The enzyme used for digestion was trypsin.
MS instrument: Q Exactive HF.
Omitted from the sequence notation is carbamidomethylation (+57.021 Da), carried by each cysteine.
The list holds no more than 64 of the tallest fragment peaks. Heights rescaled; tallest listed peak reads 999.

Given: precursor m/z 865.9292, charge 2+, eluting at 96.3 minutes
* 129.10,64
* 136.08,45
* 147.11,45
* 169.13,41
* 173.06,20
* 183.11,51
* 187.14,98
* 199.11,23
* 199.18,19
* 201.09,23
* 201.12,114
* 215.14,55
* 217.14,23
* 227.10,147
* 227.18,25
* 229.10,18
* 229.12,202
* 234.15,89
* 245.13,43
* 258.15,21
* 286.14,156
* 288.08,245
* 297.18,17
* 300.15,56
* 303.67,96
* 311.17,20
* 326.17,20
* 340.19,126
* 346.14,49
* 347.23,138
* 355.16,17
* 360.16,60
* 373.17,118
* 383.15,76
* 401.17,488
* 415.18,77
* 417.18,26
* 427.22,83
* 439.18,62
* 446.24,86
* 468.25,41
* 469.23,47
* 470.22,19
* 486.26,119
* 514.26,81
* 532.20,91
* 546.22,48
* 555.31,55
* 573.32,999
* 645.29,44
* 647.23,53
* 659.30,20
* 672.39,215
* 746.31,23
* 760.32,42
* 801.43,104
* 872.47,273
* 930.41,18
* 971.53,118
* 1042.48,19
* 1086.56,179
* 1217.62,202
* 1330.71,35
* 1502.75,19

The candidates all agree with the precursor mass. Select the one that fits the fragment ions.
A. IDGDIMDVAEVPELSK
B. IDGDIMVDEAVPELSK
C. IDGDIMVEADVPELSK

Choose A, IDGDIMDVAEVPELSK. Count of matched b and y ions: 19 for A, 15 for B and 14 for C.

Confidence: confident
Fragment assignments: 573.32 [y5]; 401.17 [b4]; 872.47 [y8]; 288.08 [int(DGD)]; 672.39 [y6]; 229.12 [b2]; 1217.62 [y11]; 1086.56 [y10]; 286.14 [b3]; 227.10 [int(PE)]; 347.23 [y3]; 340.19 [int(PEL)]; 486.26 [a5]; 373.17 [a4]; 971.53 [y9]; 201.12 [a2]; 801.43 [y7]; 234.15 [y2]; 427.22 [int(PELS)]; 514.26 [b5]; 415.18 [int(DVAE)]; 383.15 [b4-18]; 129.10 [y1-18]; 360.16 [int(DIM)]; 300.15 [int(VAE)]; 555.31 [y5-18]; 346.14 [int(MDV)]; 147.11 [y1]; 645.29 [b6]; 245.13 [int(IM)]; 760.32 [b7]; 1330.71 [y12]; 417.18 [int(GDIM)]; 217.14 [int(IM-28)]; 201.09 [int(AE)]; 199.11 [int(PE-28)]; 258.15 [a3]; 326.17 [int(EVP)]; 173.06 [int(DG)]; 1502.75 [y14]; 930.41 [b9]